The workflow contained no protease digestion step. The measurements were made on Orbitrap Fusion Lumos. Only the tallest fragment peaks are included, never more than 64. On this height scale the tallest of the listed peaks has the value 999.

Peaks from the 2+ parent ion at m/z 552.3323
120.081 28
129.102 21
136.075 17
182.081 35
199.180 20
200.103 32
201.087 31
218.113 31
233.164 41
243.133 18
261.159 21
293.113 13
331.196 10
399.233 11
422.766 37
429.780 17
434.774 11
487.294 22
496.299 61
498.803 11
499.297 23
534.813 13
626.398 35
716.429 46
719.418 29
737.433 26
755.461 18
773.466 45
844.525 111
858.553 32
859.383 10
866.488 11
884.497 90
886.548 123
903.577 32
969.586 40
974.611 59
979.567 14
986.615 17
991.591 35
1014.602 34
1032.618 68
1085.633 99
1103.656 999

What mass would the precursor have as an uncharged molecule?
(m/z − 1.00728) × 2 = 1102.650 Da.

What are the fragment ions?
218.113 y2 +QA
331.196 y3 +L
974.611 y8
243.133 b2 +EL
399.233 b3 +R
626.398 b5 +VK
773.466 b6 +F
886.548 b7 +L
1014.602 b8 +Q
200.103 y2-H2O
201.087 y2-NH3
755.461 b6-H2O
434.774 b7-H2O 2+
498.803 b8-H2O 2+
499.297 b8-NH3 2+
858.553 a7
986.615 a8
1103.656 precursor
120.081 imm. F

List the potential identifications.
- ELRVKFLQA	99%

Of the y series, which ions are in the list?
y2, y3 and y8.

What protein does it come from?
Conserved oligomeric Golgi complex subunit 8 (COG8, Q96MW5), residues 242 to 250.

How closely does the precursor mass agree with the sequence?
We calculate m/z 552.3322, so the error is +0.2 ppm.